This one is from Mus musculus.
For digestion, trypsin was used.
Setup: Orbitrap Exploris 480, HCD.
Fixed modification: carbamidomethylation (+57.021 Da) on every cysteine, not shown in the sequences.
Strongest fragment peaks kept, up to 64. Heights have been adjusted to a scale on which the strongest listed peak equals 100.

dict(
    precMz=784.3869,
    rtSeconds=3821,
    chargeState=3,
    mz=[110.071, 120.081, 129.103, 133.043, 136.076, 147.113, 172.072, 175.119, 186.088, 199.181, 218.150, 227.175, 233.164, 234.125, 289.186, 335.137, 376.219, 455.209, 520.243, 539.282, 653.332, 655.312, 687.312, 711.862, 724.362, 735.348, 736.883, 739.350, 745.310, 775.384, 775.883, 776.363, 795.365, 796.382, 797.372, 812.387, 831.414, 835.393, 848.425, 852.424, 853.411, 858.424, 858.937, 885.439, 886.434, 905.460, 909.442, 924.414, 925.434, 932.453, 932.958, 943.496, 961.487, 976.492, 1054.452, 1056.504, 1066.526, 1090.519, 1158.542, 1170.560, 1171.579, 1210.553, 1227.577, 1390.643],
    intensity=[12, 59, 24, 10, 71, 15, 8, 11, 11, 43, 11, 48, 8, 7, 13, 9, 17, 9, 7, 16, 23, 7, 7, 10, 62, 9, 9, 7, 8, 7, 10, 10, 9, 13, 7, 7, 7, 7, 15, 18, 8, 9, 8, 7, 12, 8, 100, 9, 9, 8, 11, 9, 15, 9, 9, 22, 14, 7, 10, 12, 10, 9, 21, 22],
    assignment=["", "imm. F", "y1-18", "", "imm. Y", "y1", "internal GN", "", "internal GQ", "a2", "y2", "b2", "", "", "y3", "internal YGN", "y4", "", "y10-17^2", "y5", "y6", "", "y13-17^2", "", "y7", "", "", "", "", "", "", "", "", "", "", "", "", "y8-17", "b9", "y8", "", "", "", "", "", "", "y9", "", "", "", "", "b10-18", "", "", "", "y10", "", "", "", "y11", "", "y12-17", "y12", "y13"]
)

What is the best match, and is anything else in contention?
ILMTSSASGIYGNFGQANYSAAK - secure

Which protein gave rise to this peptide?
Peroxisomal multifunctional enzyme type 2 (Hsd17b4, P51660), residues 146 to 168.

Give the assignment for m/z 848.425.
Identity of m/z 848.425: b9 - the first 9 residues (ILMTSSASG), charge 1+.